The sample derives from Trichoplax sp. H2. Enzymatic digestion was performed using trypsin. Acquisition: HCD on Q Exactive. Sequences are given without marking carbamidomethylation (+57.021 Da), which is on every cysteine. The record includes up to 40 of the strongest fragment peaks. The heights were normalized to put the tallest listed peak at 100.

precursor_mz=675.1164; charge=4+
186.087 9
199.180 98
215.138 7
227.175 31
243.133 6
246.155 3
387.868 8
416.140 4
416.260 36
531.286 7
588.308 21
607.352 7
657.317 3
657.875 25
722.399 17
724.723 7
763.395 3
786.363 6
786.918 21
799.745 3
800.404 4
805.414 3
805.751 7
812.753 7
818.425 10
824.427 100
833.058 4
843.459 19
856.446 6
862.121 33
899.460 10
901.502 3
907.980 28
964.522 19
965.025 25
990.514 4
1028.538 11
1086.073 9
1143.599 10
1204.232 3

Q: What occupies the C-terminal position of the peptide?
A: Residue: arginine (R).

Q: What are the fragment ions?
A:
mz,ion
246.16,y(2) +AR
416.26,y(4) +GI
531.29,y(5) +D
588.31,y(6) +G
901.50,y(9) +LSI
607.35,y(12)(2+) +GRV
657.88,y(13)(2+) +T
722.40,y(14)(2+) +E
786.92,y(15)(2+) +E
843.46,y(16)(2+) +L
907.98,y(17)(2+) +E
964.52,y(18)(2+) +I
1086.07,y(20)(2+) +DK
1143.60,y(21)(2+) +D
805.41,y(22)(3+) +Q
824.43,y(23)(3+) +G
862.12,y(24)(3+) +L
227.18,b(2) +IL
899.46,y(17)-NH3(2+)
990.51,b(18)-NH3(2+)
199.18,a(2)
186.09,internal GQ
215.14,internal IE-CO
243.13,internal IE
416.14,internal GQDD
805.75,y(22)(3+) iso1
965.03,y(18)(2+) iso1

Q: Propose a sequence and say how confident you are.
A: ILGQDDKIELEETGRVLSIGDGIAR - high